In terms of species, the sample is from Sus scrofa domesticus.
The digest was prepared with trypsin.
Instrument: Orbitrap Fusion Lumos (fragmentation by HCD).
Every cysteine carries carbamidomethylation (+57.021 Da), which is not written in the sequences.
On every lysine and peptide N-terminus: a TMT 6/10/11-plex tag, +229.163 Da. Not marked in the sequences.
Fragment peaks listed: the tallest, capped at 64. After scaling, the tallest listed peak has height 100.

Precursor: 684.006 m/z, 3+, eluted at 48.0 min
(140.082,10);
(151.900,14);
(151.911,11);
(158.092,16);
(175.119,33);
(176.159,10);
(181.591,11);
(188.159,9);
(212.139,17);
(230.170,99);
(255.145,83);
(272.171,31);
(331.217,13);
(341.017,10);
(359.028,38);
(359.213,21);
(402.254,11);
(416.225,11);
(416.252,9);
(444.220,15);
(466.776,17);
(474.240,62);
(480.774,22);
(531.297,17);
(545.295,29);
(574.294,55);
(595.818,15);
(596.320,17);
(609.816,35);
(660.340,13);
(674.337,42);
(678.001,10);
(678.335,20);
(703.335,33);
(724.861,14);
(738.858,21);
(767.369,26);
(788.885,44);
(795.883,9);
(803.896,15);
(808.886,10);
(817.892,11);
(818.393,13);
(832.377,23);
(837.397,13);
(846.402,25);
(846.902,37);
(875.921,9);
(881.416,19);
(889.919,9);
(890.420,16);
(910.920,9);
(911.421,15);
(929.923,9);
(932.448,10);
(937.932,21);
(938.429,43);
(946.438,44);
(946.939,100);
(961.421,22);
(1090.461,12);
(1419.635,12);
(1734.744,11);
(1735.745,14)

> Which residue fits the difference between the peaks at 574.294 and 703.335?
Measured gap 129.041 versus residue mass 129.043: a match to glutamate (E).

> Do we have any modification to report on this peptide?
No.

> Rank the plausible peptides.
1. EDKEEEEEGTGSPR - almost certain, 99%

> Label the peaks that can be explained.
mz,ion
230.170,tag ion
255.145,y2-17
474.240,b2
574.294,y6
788.885,y12(2+)
674.337,b7(2+)
846.902,b11(2+) M+1
609.816,b6(2+)
703.335,y7
175.119,y1
272.171,y2
545.295,b5(2+)
767.369,b9(2+)
846.402,b11(2+)
832.377,y8
961.421,y9
480.774,b4(2+)
738.858,b8(2+)
359.213,b1
678.335,precursor-17(3+)
158.092,y1-17
890.420,b12(2+) M+1
837.397,b11-18(2+)
818.393,b10(2+) M+1
331.217,a1
1090.461,y10
416.225,y4
817.892,b10(2+)
808.886,b10-18(2+)
678.001,precursor-18(3+)
416.252,b3(2+)
889.919,b12(2+)

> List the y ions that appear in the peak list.
y1, y2, y4, y6, y7, y8, y9, y10 and y12.

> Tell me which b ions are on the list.
b1, b2, b3, b4, b5, b6, b7, b8, b9, b10, b11 and b12.

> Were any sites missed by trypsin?
1 found, after K3.